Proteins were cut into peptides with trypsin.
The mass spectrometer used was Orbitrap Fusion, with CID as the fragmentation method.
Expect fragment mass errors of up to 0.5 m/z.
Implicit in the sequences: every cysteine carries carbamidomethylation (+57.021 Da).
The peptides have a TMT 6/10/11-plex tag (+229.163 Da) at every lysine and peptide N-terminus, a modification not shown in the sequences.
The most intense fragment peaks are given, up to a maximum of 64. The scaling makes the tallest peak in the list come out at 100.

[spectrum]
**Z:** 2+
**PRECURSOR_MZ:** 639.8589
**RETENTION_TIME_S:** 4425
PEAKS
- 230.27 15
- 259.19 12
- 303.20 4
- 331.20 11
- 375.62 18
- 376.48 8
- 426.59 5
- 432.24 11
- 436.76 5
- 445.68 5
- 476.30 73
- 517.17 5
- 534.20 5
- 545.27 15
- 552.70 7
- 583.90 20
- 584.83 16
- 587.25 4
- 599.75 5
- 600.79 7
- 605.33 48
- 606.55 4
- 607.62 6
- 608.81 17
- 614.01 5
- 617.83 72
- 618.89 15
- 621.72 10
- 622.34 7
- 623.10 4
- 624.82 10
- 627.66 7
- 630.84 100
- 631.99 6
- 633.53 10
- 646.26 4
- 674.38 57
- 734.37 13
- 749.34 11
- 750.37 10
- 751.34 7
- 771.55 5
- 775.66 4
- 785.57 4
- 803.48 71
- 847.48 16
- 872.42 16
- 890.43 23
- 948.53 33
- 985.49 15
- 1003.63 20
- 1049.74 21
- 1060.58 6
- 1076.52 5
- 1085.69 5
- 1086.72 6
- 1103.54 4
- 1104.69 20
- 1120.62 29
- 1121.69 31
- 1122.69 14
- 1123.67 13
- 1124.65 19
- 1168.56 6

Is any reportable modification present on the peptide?
No, nothing to report.

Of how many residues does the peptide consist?
Length: 9 residues.

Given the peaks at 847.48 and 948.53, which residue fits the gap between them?
A residue mass of 101.05, that of threonine (T), matches the observed gap of 101.05.

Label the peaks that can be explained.
259.19 y2-NH3 | 331.20 b1 | 432.24 b2 | 476.30 y4 | 545.27 b3 | 587.25 y5-H2O | 605.33 y5 | 630.84 precursor-H2O^2 | 674.38 b4 | 734.37 y6 | 785.57 b5-H2O | 803.48 b5 | 847.48 y7 | 872.42 b6-H2O | 890.43 b6 | 948.53 y8 | 985.49 b7-H2O | 1003.63 b7 | 1086.72 b8-H2O | 1104.69 b8

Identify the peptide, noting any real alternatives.
TTLEESLTR
Confidence: confident, 99%

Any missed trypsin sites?
Count: 0.

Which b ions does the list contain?
b1, b2, b3, b4, b5, b6, b7 and b8.

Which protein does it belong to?
Signal recognition particle receptor subunit alpha (PAPYR_1532, A0ABQ8UU29), residues 443 to 451.